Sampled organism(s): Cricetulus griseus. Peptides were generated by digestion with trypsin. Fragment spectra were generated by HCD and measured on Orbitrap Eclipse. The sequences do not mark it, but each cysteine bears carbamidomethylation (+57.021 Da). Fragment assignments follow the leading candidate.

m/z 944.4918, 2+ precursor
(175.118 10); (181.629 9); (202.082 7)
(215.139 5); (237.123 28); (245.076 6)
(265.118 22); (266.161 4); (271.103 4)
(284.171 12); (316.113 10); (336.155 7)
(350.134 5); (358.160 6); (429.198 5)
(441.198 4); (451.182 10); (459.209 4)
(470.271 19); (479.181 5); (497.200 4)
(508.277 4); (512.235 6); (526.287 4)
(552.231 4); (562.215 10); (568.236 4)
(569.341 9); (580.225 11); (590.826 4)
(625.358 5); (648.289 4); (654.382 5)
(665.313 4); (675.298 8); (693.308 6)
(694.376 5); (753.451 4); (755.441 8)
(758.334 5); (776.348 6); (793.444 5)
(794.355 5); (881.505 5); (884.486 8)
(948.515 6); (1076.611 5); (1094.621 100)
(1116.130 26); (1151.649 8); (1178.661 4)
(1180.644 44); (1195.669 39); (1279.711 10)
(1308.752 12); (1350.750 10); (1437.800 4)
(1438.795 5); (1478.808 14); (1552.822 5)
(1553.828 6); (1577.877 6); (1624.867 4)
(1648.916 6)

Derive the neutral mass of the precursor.
Evaluating 2 × (m/z − 1.00728) gives 1886.969 Da.

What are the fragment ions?
215.139 -> int LT, 237.123 -> a2+, 245.076 -> int DE, 265.118 -> b2+, 266.161 -> y2-H2O+, 284.171 -> y2+, 316.113 -> int ADE, 336.155 -> b3+, 350.134 -> int YAD, 358.160 -> int DEL, 429.198 -> int ADEL, 451.182 -> b4+, 459.209 -> int DELT, 470.271 -> y4+, 526.287 -> int PIESV, 552.231 -> a5+, 562.215 -> b5-H2O+, 569.341 -> y5+, 580.225 -> b5+, 625.358 -> int PIESVV, 665.313 -> a6+, 675.298 -> b6-H2O+, 693.308 -> b6+, 755.441 -> y7+, 776.348 -> b7-H2O+, 794.355 -> b7+, 884.486 -> y8+, 1076.611 -> y10-H2O+, 1094.621 -> y10+, 1195.669 -> y11+, 1308.752 -> y12+, 1437.800 -> y13+, 1438.795 -> y13+ 13C, 1552.822 -> y14+, 1553.828 -> y14+ 13C

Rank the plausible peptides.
{"TYADELTPIESVVSVHK": 0.99}
Looks chimeric with: NSSATAAPLGTTLAVQAVPTAHSIVQATR (3+), giving 175.118 -> y1+, 202.082 -> b2+, 1180.644 -> y11+, 1279.711 -> y12+, 1350.750 -> y13+, 1478.808 -> y14+, 1577.877 -> y15+, 1648.916 -> y16+